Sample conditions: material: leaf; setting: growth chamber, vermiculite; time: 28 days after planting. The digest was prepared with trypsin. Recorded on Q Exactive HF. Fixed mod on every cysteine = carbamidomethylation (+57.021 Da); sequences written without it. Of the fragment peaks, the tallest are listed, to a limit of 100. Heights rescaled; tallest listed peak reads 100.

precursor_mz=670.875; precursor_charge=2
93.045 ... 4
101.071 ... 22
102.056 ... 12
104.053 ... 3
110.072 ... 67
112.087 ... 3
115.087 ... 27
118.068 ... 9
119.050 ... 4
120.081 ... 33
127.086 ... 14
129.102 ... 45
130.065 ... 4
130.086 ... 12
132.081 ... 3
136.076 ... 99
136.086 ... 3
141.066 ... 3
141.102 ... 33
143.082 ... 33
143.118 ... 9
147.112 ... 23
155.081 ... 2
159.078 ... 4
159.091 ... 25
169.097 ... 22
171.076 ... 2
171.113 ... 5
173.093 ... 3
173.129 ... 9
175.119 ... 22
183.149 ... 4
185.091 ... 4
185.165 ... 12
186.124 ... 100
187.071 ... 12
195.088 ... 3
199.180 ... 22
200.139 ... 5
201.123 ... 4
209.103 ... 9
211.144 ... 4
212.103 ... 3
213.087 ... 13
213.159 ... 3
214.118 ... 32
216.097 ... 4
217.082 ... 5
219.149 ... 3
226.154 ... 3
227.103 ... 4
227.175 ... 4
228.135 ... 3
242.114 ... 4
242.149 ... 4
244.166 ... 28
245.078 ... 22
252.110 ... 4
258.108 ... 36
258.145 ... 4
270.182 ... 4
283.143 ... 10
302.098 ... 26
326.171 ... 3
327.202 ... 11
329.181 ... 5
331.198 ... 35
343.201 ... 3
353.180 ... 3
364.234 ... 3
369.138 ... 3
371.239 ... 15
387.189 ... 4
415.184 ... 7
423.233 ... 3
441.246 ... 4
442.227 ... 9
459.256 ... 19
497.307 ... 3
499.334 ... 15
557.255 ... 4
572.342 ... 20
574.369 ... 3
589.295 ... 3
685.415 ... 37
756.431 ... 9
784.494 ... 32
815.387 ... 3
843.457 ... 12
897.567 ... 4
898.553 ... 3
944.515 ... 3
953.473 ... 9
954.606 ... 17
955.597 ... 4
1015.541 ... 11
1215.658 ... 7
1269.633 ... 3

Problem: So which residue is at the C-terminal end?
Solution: That is lysine (K).

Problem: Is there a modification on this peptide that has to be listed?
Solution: Negative.

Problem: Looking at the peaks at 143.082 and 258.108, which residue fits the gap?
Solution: The gap amounts to 115.026; the matching residue is aspartate (D) at residue mass 115.027.

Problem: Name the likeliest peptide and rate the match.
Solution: {"AADEGLVIIQSPK": "almost certain"}

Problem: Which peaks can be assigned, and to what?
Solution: 101.071 (imm. Q), 102.056 (imm. E), 115.087 (a2), 129.102 (y1-H2O), 130.086 (y1-NH3), 143.082 (b2), 147.112 (y1), 226.154 (y2-H2O), 244.166 (y2), 258.108 (b3), 270.182 (int. GLV), 302.098 (int. DEG), 329.181 (int. IQS), 331.198 (y3), 369.138 (b4-H2O), 415.184 (int. DEGL), 441.246 (y4-H2O), 442.227 (y4-NH3), 459.256 (y4), 557.255 (b6), 572.342 (y5), 685.415 (y6), 784.494 (y7), 897.567 (y8), 954.606 (y9)